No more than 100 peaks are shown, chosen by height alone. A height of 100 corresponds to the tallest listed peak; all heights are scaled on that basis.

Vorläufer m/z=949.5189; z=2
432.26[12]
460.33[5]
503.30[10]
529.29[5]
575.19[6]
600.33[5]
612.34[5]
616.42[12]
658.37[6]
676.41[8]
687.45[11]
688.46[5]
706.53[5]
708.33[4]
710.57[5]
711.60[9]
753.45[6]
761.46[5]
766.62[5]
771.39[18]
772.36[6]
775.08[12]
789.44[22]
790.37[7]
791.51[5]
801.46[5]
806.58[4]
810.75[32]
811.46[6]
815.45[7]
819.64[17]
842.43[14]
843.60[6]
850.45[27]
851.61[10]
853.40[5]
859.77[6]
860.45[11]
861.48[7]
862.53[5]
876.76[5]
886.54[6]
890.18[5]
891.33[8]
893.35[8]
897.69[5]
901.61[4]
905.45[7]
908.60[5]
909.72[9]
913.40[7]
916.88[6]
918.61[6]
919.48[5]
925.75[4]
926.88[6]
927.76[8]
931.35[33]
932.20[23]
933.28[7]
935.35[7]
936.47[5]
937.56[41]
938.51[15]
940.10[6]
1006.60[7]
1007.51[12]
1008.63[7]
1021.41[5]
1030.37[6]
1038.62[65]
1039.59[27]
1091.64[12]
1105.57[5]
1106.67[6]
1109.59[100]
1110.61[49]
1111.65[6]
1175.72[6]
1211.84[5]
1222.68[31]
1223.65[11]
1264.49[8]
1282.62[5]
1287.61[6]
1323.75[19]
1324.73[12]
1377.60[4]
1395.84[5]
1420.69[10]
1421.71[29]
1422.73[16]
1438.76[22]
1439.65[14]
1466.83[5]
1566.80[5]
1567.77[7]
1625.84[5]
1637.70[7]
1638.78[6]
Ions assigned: 432.26 y4; 460.33 b5; 503.30 y5; 575.19 b6; 616.42 y6; 658.37 b7-H2O; 676.41 b7; 687.45 y7; 688.46 y7 isotope; 761.46 a8; 771.39 b8-H2O; 772.36 b8-H2O isotope; 775.08 y16-H2O^2; 789.44 b8; 790.37 b8 isotope; 819.64 y17^2; 842.43 b9-H2O; 843.60 b9-H2O isotope; 850.45 y8; 851.61 y8 isotope; 860.45 b9; 861.48 b9 isotope; 937.56 y9; 938.51 y9 isotope; 1038.62 y10; 1039.59 y10 isotope; 1091.64 y11-H2O; 1109.59 y11; 1110.61 y11 isotope; 1222.68 y12; 1223.65 y12 isotope; 1282.62 b13; 1323.75 y13; 1324.73 y13 isotope; 1395.84 b14; 1420.69 y14-H2O; 1421.71 y14-NH3; 1422.73 y14-NH3 isotope; 1438.76 y14; 1439.65 y14 isotope; 1466.83 b15; 1566.80 y16; 1567.77 b16
Shortlist:
#1 LFAGADTLATSYALATAIK [0.99]
Modified residues: none
Molecular formula: C87H140N20O27
Mass error: +1.9 ppm
Bond coverage: 14 of 18
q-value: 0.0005
Precursor neutral mass: 1897.023 Da

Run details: Cleavage enzyme: trypsin. Run on LTQ Orbitrap Velos, fragmented with CID. Expect fragment mass errors of up to 0.5 m/z.